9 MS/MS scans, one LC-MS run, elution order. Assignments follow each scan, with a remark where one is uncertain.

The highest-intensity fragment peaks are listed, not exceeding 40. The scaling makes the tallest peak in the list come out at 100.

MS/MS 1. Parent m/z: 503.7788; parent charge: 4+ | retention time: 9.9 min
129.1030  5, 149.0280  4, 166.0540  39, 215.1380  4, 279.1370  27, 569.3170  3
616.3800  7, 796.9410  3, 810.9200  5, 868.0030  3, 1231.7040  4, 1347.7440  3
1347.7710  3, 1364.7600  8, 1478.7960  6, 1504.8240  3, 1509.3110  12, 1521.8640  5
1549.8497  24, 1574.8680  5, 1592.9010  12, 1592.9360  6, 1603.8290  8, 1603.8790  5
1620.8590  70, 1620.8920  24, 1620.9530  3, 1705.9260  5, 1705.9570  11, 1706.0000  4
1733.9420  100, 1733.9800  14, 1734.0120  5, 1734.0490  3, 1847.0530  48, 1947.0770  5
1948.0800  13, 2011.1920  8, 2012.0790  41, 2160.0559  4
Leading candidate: RKFRFRKETDNAAIIM[+15.9949]
Estimated confidence: 90%
Modified residues: oxidation on M16
Chemical formula: C88H146N28O24S
Precursor mass error: +3.7 ppm
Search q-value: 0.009
Protein's organism: Homo sapiens
Peak assignments:
m/z 166.0540: y1+
m/z 215.1380: y2-CH4SO+
m/z 279.1370: y2+
m/z 1231.7040: b9-H2O+
m/z 1347.7440: b10-NH3+
m/z 1364.7600: b10+
m/z 1478.7960: b11+
m/z 1549.8497: b12+
m/z 1603.8290: b13-NH3+
m/z 1620.8590: b13+
m/z 1705.9570: a14+
m/z 1733.9420: b14+
m/z 1847.0530: b15+
m/z 2012.0790: parent+

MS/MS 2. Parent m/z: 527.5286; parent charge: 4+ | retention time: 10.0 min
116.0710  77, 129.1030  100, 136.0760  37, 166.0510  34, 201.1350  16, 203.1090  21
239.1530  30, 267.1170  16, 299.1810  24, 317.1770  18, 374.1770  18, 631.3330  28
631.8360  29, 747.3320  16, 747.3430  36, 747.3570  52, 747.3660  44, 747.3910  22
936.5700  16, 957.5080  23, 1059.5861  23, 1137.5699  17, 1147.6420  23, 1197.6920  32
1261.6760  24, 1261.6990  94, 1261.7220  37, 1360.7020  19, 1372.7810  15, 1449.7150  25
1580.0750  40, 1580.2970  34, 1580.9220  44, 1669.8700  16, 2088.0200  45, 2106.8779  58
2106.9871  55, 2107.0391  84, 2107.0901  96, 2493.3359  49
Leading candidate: unknown

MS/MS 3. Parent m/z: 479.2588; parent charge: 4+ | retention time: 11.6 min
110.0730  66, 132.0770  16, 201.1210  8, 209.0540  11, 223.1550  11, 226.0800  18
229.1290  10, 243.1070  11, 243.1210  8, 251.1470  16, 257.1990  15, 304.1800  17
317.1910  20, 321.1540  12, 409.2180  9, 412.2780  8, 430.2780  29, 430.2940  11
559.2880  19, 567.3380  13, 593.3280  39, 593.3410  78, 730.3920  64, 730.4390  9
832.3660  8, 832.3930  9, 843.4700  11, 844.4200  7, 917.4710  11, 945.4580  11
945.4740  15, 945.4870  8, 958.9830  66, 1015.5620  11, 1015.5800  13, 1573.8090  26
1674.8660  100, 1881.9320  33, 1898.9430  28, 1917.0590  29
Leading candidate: no confident match

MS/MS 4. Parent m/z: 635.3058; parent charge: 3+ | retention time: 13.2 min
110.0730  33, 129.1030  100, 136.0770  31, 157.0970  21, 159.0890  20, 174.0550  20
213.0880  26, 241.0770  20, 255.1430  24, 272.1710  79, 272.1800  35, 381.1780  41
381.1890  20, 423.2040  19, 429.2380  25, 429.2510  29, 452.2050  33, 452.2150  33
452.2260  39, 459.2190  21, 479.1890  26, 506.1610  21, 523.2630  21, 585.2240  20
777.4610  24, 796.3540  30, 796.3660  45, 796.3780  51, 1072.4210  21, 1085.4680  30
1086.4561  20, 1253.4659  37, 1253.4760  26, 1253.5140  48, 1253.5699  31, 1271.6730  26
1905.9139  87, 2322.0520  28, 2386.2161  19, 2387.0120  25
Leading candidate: no reliable match

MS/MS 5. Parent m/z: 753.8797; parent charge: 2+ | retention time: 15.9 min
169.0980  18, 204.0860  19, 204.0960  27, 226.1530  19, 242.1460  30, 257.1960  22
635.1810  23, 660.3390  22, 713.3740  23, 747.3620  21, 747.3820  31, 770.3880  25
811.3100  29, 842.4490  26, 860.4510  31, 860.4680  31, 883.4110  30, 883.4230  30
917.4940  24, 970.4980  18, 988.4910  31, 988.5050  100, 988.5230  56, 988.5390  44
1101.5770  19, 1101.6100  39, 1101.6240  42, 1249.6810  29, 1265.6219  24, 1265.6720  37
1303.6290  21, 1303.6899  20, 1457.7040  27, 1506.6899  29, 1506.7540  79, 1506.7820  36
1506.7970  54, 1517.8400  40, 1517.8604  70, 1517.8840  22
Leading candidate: FPKDTASLGAISDNA
Estimated confidence: 90%
Modified residues: none
Chemical formula: C65H103N17O24
Precursor mass error: +5.7 ppm
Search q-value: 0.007
Protein's organism: Homo sapiens
Peak assignments:
m/z 204.0960: y2+
m/z 660.3390: b6+
m/z 747.3620: b7+
m/z 842.4490: b8-H2O+
m/z 860.4510: b8+
m/z 970.4980: b10-H2O+
m/z 988.5050: b10+
m/z 1101.6100: b11+
m/z 1303.6290: b13+

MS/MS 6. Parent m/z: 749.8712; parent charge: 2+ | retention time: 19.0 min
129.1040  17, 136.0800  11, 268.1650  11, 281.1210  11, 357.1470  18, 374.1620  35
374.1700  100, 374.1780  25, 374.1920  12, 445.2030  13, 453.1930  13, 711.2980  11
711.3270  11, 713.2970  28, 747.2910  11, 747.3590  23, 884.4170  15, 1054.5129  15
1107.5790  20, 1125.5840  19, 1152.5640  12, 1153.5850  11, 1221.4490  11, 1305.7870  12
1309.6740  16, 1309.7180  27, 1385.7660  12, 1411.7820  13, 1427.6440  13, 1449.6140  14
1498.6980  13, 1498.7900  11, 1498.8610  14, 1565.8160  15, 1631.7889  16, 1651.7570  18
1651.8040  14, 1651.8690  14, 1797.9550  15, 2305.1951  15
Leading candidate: no peptide assigned

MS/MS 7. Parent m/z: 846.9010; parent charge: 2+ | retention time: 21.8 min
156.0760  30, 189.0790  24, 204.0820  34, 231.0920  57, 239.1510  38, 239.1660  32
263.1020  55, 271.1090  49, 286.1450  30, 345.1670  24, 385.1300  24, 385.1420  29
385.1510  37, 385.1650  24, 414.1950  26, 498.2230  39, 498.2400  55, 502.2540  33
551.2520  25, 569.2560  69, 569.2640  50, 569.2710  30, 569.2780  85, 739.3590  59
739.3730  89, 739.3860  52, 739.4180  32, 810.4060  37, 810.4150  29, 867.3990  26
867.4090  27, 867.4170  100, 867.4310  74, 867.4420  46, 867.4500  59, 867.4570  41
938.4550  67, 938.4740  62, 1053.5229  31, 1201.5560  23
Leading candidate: unassigned

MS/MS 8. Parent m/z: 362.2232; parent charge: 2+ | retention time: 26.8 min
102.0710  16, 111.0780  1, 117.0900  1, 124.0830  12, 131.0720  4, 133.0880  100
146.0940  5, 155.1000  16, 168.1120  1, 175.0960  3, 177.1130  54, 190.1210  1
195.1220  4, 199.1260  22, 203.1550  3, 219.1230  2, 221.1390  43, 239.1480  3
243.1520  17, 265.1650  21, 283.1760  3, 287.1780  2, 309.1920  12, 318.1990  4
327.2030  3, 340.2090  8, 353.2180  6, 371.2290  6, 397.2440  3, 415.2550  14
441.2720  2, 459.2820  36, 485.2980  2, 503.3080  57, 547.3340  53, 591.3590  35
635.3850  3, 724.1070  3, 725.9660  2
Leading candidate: none found

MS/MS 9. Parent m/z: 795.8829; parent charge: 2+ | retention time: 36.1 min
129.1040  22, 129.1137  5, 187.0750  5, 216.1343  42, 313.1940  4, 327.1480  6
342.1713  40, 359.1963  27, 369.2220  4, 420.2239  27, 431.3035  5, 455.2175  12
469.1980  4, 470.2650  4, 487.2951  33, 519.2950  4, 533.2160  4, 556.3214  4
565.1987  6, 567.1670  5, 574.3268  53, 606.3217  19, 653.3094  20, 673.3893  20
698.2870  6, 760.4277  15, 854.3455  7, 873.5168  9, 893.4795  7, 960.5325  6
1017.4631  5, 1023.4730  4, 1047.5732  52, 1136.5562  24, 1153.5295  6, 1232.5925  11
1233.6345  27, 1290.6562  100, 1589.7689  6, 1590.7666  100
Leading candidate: KTEKSGSIGAADSPEN
Estimated confidence: 85%
Runners-up: none of these (confidence 15%)
Modified residues: none
Chemical formula: C64H107N19O28
Precursor mass error: -1.3 ppm
Peak assignments:
m/z 342.1713: b3-NH3+
m/z 359.1963: b3+
m/z 470.2650: b4-NH3+
m/z 487.2951: b4+
m/z 556.3214: b5-H2O+
m/z 574.3268: b5+
m/z 1017.4631: y11+
m/z 1232.5925: y13+

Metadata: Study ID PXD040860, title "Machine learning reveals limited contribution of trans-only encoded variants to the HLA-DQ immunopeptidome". Derived from Homo sapiens. HLA-DQ affinity purification with SPVL3 antibody from cell pellets, acid elution, offline C18 RP-HPLC fractionation at pH 2 (2-min fractions), with iRT peptides added; nanoLC C18 gradient, TripleTOF 5600, positive mode IDA with CID. The spectra come from peptides that were not subjected to protease digestion. MS used: TripleTOF 5600.